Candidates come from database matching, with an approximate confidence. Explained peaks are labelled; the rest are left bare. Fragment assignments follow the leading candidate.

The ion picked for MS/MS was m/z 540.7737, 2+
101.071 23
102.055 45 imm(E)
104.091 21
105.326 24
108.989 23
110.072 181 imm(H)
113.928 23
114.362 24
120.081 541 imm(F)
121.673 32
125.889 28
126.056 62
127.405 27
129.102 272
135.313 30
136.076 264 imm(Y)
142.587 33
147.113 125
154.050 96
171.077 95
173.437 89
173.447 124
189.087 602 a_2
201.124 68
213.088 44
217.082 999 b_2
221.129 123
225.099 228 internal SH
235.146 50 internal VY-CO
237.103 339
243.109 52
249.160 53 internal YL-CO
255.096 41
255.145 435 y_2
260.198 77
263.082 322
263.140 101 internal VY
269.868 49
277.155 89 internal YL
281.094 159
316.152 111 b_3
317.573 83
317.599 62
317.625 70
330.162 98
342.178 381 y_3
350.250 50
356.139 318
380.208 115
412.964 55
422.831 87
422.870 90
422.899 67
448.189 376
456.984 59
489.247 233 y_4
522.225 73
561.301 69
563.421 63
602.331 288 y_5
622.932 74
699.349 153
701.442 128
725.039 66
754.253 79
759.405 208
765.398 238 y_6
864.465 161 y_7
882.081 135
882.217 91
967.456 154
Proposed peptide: SEVYLFSHV
Confidence in the match: 99%
Lower-ranked matches: nothing close
Modifications: none; Formula: C51H73N11O15; Calculated monoisotopic mass: 1079.5288 Da; Share of listed intensity explained: 49%; Bonds covered: 6 of 8; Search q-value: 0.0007; Source protein: S phase cyclin A-associated protein in the endoplasmic reticulum (SCAPER, Q9BY12); Position in protein: 803-811; Organism: Homo sapiens

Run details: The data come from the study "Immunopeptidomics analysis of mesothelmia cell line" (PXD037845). This one is from Homo sapiens. Digestion: none; peptides measured without protease treatment. Tandem mass spectra were obtained on Orbitrap Fusion.